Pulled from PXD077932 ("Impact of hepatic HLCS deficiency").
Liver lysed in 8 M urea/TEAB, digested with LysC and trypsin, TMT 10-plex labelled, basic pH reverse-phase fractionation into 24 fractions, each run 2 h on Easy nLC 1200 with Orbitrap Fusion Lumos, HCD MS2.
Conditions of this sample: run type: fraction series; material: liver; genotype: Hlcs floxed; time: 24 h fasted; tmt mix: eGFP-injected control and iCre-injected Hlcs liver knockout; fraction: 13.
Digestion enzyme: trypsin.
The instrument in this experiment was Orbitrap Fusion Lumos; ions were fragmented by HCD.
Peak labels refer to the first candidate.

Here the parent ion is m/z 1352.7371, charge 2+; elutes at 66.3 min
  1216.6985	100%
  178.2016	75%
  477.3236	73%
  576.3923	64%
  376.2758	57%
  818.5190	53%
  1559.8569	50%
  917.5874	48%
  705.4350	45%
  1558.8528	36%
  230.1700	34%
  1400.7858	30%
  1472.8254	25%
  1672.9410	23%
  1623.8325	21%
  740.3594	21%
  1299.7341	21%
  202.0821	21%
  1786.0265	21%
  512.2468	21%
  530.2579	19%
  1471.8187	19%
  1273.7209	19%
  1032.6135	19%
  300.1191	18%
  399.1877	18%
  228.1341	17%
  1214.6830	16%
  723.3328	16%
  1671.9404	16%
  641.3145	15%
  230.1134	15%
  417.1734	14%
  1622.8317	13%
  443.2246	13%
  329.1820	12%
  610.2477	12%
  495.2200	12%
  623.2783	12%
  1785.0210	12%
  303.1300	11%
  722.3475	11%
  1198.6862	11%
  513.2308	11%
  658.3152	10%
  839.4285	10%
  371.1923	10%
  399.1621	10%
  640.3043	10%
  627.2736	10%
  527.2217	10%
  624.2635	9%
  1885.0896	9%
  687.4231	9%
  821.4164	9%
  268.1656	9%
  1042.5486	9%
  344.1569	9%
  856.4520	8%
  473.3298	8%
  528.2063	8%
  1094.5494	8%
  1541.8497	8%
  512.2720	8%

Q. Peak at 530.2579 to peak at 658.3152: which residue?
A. Gap: 128.0573 | Match: glutamine (Q) | Residue mass: 128.0586

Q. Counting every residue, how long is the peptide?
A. Number of residues: 23.

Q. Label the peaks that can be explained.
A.
- 376.2758: y1 +K(+229.16)
- 477.3236: y2 +T
- 576.3923: y3 +V
- 705.4350: y4 +E
- 818.5190: y5 +L
- 917.5874: y6 +V
- 1032.6135: y7 +D
- 1216.6985: y9 +PS
- 228.1341: b2 +LN
- 530.2579: b5 +SNT
- 658.3152: b6 +Q
- 856.4520: b8 +VV
- 687.4231: y4-18
- 1198.6862: y9-18
- 1299.7341: y10-64
- 1400.7858: y11-64
- 1471.8187: y12-64
- 1558.8528: y13-64
- 1671.9404: y14-64
- 1785.0210: y15-64
- 512.2468: b5-18
- 513.2308: b5-17
- 640.3043: b6-18
- 740.3594: b7-17
- 839.4285: b8-17
- 202.0821: internal-NS
- 230.1134: internal-TQ
- 300.1191: internal-PSD
- 303.1300: internal-SNT
- 329.1820: internal-TQV
- 344.1569: internal-NTQ
- 399.1877: internal-PSDV
- 417.1734: internal-NSNT
- 443.2246: internal-NTQV
- 512.2720: internal-PSDVL
- 641.3145: internal-PSDVLE
- 230.1700: whole tag
- 1472.8254: y12-64+i
- 1559.8569: y13-64+i
- 1672.9410: y14-64+i
- 1786.0265: y15-64+i

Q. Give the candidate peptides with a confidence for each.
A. LNSNTQVVLLSATM(+15.99)PSDVLEVTK(+229.16)
Estimated probability: 99%

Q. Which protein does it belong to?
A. Eukaryotic initiation factor 4A-I (Eif4a1, P60843), residues 203 to 225.

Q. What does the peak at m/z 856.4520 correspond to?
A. The peak at m/z 856.4520 is the ion b8, which here means the first 8 residues (LNSNTQVV), charge 1+.